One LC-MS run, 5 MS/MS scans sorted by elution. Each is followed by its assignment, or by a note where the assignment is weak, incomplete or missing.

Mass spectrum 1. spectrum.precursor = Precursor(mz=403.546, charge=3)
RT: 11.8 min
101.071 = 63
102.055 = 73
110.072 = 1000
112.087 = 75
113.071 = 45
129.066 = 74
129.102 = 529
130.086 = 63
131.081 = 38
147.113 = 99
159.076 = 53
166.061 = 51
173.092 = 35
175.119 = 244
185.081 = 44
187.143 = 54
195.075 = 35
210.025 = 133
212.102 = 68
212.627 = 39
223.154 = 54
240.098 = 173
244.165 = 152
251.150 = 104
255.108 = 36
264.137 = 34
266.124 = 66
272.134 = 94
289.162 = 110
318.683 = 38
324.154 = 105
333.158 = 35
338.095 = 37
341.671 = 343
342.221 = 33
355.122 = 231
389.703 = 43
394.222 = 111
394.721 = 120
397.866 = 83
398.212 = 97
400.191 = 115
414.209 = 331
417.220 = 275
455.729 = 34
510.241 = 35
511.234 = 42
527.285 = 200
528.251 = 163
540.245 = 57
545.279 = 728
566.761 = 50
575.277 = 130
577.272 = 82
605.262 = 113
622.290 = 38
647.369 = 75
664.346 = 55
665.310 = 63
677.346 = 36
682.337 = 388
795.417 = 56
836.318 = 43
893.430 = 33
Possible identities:
1. R[+14.0157]QDLHQQNR - 0.75
2. RQD[+14.0157]LHQQNR - 0.15
Marked peaks (best match):
101.071 = 63 imm Q
102.055 = 73 n/a
110.072 = 1000 imm H
112.087 = 75 imm R-NH3
113.071 = 45 n/a
129.066 = 74 n/a
129.102 = 529 n/a
130.086 = 63 n/a
131.081 = 38 n/a
147.113 = 99 n/a
159.076 = 53 n/a
166.061 = 51 n/a
173.092 = 35 n/a
175.119 = 244 y1
185.081 = 44 n/a
187.143 = 54 n/a
195.075 = 35 n/a
210.025 = 133 n/a
212.102 = 68 n/a
212.627 = 39 n/a
223.154 = 54 int. LH-CO
240.098 = 173 n/a
244.165 = 152 n/a
251.150 = 104 int. LH
255.108 = 36 n/a
264.137 = 34 n/a
266.124 = 66 int. HQ
272.134 = 94 y2-NH3
289.162 = 110 y2
318.683 = 38 n/a
324.154 = 105 n/a
333.158 = 35 y5-NH3^2
338.095 = 37 n/a
341.671 = 343 y5^2
342.221 = 33 n/a
355.122 = 231 n/a
389.703 = 43 y6-NH3^2
394.222 = 111 n/a
394.721 = 120 n/a
397.866 = 83 precursor-NH3^3
398.212 = 97 y6^2
400.191 = 115 y3-NH3
414.209 = 331 b3
417.220 = 275 y3
455.729 = 34 y7^2
510.241 = 35 n/a
511.234 = 42 n/a
527.285 = 200 b4
528.251 = 163 y4-NH3
540.245 = 57 n/a
545.279 = 728 y4
566.761 = 50 n/a
575.277 = 130 n/a
577.272 = 82 n/a
605.262 = 113 n/a
622.290 = 38 n/a
647.369 = 75 n/a
664.346 = 55 b5
665.310 = 63 y5-NH3
677.346 = 36 n/a
682.337 = 388 y5
795.417 = 56 y6
836.318 = 43 n/a
893.430 = 33 y7-NH3

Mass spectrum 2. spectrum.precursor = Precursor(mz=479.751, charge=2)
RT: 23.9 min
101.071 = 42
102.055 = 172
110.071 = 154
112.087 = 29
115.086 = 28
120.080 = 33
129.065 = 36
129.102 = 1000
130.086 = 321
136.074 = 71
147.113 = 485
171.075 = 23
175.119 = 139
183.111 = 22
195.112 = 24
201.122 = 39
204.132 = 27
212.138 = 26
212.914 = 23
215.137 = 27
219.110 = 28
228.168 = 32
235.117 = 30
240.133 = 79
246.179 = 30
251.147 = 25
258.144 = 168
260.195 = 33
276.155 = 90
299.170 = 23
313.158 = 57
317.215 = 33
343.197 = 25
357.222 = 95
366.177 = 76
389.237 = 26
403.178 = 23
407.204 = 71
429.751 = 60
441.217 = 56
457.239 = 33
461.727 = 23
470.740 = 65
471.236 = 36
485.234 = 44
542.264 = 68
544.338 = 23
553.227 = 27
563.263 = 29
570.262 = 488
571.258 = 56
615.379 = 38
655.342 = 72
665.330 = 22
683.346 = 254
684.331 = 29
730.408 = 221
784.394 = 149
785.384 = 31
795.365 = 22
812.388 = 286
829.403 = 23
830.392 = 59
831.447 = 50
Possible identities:
1. [+27.9949]-QRQELEK - 0.90
Marked peaks:
101.071 = 42 imm Q
102.055 = 172 imm E
110.071 = 154 n/a
112.087 = 29 imm R-NH3
115.086 = 28 n/a
120.080 = 33 n/a
129.065 = 36 a1
129.102 = 1000 y1-H2O
130.086 = 321 y1-NH3
136.074 = 71 n/a
147.113 = 485 y1
171.075 = 23 n/a
175.119 = 139 n/a
183.111 = 22 n/a
195.112 = 24 n/a
201.122 = 39 n/a
204.132 = 27 n/a
212.138 = 26 n/a
212.914 = 23 n/a
215.137 = 27 n/a
219.110 = 28 n/a
228.168 = 32 n/a
235.117 = 30 n/a
240.133 = 79 n/a
246.179 = 30 n/a
251.147 = 25 n/a
258.144 = 168 y2-H2O
260.195 = 33 n/a
276.155 = 90 y2
299.170 = 23 n/a
313.158 = 57 b2
317.215 = 33 n/a
343.197 = 25 n/a
357.222 = 95 n/a
366.177 = 76 n/a
389.237 = 26 y3
403.178 = 23 n/a
407.204 = 71 n/a
429.751 = 60 n/a
441.217 = 56 b3
457.239 = 33 n/a
461.727 = 23 n/a
470.740 = 65 precursor-H2O^2
471.236 = 36 precursor-NH3^2
485.234 = 44 n/a
542.264 = 68 a4
544.338 = 23 n/a
553.227 = 27 n/a
563.263 = 29 n/a
570.262 = 488 b4
571.258 = 56 n/a
615.379 = 38 n/a
655.342 = 72 n/a
665.330 = 22 b5-H2O
683.346 = 254 b5
684.331 = 29 n/a
730.408 = 221 n/a
784.394 = 149 a6
785.384 = 31 n/a
795.365 = 22 b6-NH3
812.388 = 286 b6
829.403 = 23 n/a
830.392 = 59 n/a
831.447 = 50 n/a

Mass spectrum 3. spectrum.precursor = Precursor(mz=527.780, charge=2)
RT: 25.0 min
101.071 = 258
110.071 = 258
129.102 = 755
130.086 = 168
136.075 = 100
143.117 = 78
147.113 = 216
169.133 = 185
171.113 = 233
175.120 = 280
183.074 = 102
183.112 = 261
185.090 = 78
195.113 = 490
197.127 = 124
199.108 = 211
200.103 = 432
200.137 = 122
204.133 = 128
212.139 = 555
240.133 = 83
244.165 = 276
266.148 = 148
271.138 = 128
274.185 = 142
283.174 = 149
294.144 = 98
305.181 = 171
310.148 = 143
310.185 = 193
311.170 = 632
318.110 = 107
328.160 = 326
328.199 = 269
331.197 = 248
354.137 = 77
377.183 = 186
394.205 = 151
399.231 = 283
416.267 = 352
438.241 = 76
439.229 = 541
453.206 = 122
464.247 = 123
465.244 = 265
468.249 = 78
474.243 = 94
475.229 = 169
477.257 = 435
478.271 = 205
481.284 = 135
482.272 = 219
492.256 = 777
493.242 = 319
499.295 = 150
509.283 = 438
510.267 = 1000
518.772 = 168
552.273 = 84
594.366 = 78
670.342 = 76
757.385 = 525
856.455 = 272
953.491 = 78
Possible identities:
1. TPVSEH[+57.0215]VTK - 0.35
2. TPVSE[+57.0215]HVTK - 0.05
Marked peaks (best match):
101.071 = 258 n/a
110.071 = 258 imm H
129.102 = 755 y1-H2O
130.086 = 168 y1-NH3
136.075 = 100 n/a
143.117 = 78 n/a
147.113 = 216 y1
169.133 = 185 n/a
171.113 = 233 a2
175.120 = 280 n/a
183.074 = 102 n/a
183.112 = 261 n/a
185.090 = 78 n/a
195.113 = 490 n/a
197.127 = 124 n/a
199.108 = 211 b2
200.103 = 432 n/a
200.137 = 122 n/a
204.133 = 128 n/a
212.139 = 555 n/a
240.133 = 83 n/a
244.165 = 276 n/a
266.148 = 148 n/a
271.138 = 128 n/a
274.185 = 142 n/a
283.174 = 149 n/a
294.144 = 98 n/a
305.181 = 171 n/a
310.148 = 143 n/a
310.185 = 193 n/a
311.170 = 632 n/a
318.110 = 107 n/a
328.160 = 326 n/a
328.199 = 269 n/a
331.197 = 248 n/a
354.137 = 77 n/a
377.183 = 186 n/a
394.205 = 151 n/a
399.231 = 283 n/a
416.267 = 352 n/a
438.241 = 76 n/a
439.229 = 541 n/a
453.206 = 122 n/a
464.247 = 123 n/a
465.244 = 265 n/a
468.249 = 78 y8-H2O^2
474.243 = 94 n/a
475.229 = 169 n/a
477.257 = 435 y8^2
478.271 = 205 n/a
481.284 = 135 n/a
482.272 = 219 n/a
492.256 = 777 n/a
493.242 = 319 n/a
499.295 = 150 n/a
509.283 = 438 n/a
510.267 = 1000 n/a
518.772 = 168 precursor-H2O^2
552.273 = 84 n/a
594.366 = 78 n/a
670.342 = 76 y5
757.385 = 525 y6
856.455 = 272 y7
953.491 = 78 y8

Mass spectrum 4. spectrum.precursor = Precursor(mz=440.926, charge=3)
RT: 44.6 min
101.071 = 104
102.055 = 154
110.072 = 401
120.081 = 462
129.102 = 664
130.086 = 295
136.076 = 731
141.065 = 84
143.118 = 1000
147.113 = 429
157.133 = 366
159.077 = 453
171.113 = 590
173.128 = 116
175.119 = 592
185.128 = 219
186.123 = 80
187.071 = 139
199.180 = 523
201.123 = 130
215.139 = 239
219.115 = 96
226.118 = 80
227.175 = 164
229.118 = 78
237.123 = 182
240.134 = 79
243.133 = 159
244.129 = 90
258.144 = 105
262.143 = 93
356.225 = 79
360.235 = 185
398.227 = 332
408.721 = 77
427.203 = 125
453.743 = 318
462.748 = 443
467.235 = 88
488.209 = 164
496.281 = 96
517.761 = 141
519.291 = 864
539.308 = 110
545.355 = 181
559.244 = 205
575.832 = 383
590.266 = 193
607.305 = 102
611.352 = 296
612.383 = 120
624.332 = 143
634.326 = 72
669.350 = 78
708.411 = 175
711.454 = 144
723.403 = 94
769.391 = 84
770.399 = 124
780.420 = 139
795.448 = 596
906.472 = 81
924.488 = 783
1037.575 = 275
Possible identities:
1. VAIIESYK[+57.0215]GKR - 0.65
2. VAIIESYKGK[+57.0215]R - 0.05
Marked peaks (best match):
101.071 = 104 n/a
102.055 = 154 imm E
110.072 = 401 n/a
120.081 = 462 n/a
129.102 = 664 n/a
130.086 = 295 n/a
136.076 = 731 imm Y
141.065 = 84 n/a
143.118 = 1000 a2
147.113 = 429 n/a
157.133 = 366 int. AI-CO
159.077 = 453 n/a
171.113 = 590 b2
173.128 = 116 n/a
175.119 = 592 y1
185.128 = 219 int. AI
186.123 = 80 int. GK
187.071 = 139 n/a
199.180 = 523 int. II-CO
201.123 = 130 n/a
215.139 = 239 int. IE-CO
219.115 = 96 n/a
226.118 = 80 n/a
227.175 = 164 int. II
229.118 = 78 n/a
237.123 = 182 n/a
240.134 = 79 n/a
243.133 = 159 int. IE
244.129 = 90 n/a
258.144 = 105 n/a
262.143 = 93 n/a
356.225 = 79 n/a
360.235 = 185 y3
398.227 = 332 y6^2
408.721 = 77 n/a
427.203 = 125 n/a
453.743 = 318 y7-H2O^2
462.748 = 443 y7^2
467.235 = 88 n/a
488.209 = 164 n/a
496.281 = 96 n/a
517.761 = 141 n/a
519.291 = 864 y8^2
539.308 = 110 n/a
545.355 = 181 y4
559.244 = 205 n/a
575.832 = 383 y9^2
590.266 = 193 n/a
607.305 = 102 n/a
611.352 = 296 y10^2
612.383 = 120 n/a
624.332 = 143 n/a
634.326 = 72 n/a
669.350 = 78 n/a
708.411 = 175 y5
711.454 = 144 n/a
723.403 = 94 n/a
769.391 = 84 n/a
770.399 = 124 n/a
780.420 = 139 n/a
795.448 = 596 y6
906.472 = 81 y7-H2O
924.488 = 783 y7
1037.575 = 275 y8

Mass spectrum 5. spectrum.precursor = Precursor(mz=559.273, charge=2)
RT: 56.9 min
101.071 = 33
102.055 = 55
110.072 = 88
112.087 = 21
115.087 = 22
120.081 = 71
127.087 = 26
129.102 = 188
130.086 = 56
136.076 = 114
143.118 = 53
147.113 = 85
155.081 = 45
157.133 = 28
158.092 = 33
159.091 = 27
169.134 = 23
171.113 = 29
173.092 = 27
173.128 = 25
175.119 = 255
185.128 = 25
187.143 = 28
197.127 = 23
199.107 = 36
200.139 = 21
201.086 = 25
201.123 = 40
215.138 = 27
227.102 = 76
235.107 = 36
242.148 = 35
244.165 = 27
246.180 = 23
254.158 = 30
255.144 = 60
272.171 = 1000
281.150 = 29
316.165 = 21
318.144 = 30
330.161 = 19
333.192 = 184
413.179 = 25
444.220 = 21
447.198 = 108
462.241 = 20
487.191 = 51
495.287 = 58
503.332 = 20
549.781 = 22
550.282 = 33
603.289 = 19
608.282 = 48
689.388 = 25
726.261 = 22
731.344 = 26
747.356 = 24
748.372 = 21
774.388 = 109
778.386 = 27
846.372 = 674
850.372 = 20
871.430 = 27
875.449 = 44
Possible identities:
1. [+27.9949]-RFDGVQDPR - 0.75
Marked peaks:
101.071 = 33 imm Q
102.055 = 55 n/a
110.072 = 88 n/a
112.087 = 21 imm R-NH3
115.087 = 22 n/a
120.081 = 71 imm F
127.087 = 26 n/a
129.102 = 188 n/a
130.086 = 56 n/a
136.076 = 114 n/a
143.118 = 53 n/a
147.113 = 85 n/a
155.081 = 45 n/a
157.133 = 28 n/a
158.092 = 33 y1-NH3
159.091 = 27 n/a
169.134 = 23 n/a
171.113 = 29 n/a
173.092 = 27 n/a
173.128 = 25 n/a
175.119 = 255 y1
185.128 = 25 n/a
187.143 = 28 n/a
197.127 = 23 n/a
199.107 = 36 n/a
200.139 = 21 n/a
201.086 = 25 n/a
201.123 = 40 n/a
215.138 = 27 n/a
227.102 = 76 n/a
235.107 = 36 n/a
242.148 = 35 n/a
244.165 = 27 n/a
246.180 = 23 n/a
254.158 = 30 n/a
255.144 = 60 y2-NH3
272.171 = 1000 y2
281.150 = 29 n/a
316.165 = 21 n/a
318.144 = 30 n/a
330.161 = 19 n/a
333.192 = 184 n/a
413.179 = 25 n/a
444.220 = 21 n/a
447.198 = 108 b3
462.241 = 20 n/a
487.191 = 51 b4-NH3
495.287 = 58 n/a
503.332 = 20 n/a
549.781 = 22 n/a
550.282 = 33 n/a
603.289 = 19 b5
608.282 = 48 n/a
689.388 = 25 n/a
726.261 = 22 n/a
731.344 = 26 b6
747.356 = 24 n/a
748.372 = 21 n/a
774.388 = 109 n/a
778.386 = 27 n/a
846.372 = 674 b7
850.372 = 20 n/a
871.430 = 27 n/a
875.449 = 44 n/a

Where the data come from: Source organism: Mus musculus. Sample details: genotype: wild type; material: lung; extract: integral membrane fraction (carbonate-extracted); time: adult. Protease: trypsin.